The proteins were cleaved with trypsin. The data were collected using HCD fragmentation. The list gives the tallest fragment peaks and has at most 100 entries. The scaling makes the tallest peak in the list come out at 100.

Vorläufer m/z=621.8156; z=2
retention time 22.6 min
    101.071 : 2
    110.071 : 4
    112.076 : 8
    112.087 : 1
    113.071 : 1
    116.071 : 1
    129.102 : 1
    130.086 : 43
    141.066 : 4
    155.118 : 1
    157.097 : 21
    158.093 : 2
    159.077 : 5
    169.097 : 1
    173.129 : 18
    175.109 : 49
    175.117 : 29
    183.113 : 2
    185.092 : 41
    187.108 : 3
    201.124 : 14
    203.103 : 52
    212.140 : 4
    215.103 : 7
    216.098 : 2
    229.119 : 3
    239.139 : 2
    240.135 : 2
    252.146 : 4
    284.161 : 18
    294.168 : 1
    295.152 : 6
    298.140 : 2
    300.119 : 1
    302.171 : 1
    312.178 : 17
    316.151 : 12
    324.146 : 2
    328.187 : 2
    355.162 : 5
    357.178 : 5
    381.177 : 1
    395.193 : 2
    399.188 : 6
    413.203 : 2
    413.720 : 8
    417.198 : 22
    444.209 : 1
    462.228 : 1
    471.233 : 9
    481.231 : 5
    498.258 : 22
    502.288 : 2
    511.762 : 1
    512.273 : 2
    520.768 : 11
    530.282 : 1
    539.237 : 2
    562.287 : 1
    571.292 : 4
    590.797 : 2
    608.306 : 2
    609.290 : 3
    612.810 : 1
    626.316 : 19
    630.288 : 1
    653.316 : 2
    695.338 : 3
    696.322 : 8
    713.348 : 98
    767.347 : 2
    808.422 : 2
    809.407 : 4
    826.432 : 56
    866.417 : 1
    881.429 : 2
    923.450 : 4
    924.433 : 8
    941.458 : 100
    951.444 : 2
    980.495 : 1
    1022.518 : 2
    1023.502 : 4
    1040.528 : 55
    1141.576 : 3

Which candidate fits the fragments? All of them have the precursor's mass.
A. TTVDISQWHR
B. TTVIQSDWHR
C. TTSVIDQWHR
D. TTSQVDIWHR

A
Count of matched b and y ions: 18 for A, 11 for B, 10 for C and 8 for D.

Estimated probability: 99%
Fragment matches: Q immonium = 101.07, H immonium = 110.07, R-NH3 immonium = 112.09, y1-NH3 = 158.09, int(TV-CO) = 173.13, a2 = 175.11, y1 = 175.12, int(TV-H2O) = 183.11, b2-H2O = 185.09, int(VD-CO) = 187.11, int(TV) = 201.12, b2 = 203.10, int(VD) = 215.10, int(SQ) = 216.10, int(DI) = 229.12, b3-H2O = 284.16, y2-H2O = 294.17, y2-NH3 = 295.15, int(TVD-H2O) = 298.14, b3 = 302.17, y2 = 312.18, int(TVD) = 316.15, int(WH) = 324.15, int(VDI) = 328.19, y5++ = 357.18, b4-H2O = 399.19, y6++ = 413.72, b4 = 417.20, int(DISQ) = 444.21, y7-H2O++ = 462.23, y7++ = 471.23, y3-NH3 = 481.23, y3 = 498.26, a5 = 502.29, y8-H2O++ = 511.76, b5-H2O = 512.27, y8++ = 520.77, b5 = 530.28, int(SQWH) = 539.24, y9-H2O++ = 562.29, y9++ = 571.29, y4-H2O = 608.31, y4-NH3 = 609.29, precursor-H2O++ = 612.81, y4 = 626.32, y5-H2O = 695.34, y5-NH3 = 696.32, y5 = 713.35, y6-H2O = 808.42, y6-NH3 = 809.41, y6 = 826.43, y7-H2O = 923.45, y7-NH3 = 924.43, y7 = 941.46, y8-H2O = 1022.52, y8-NH3 = 1023.50, y8 = 1040.53, y9 = 1141.58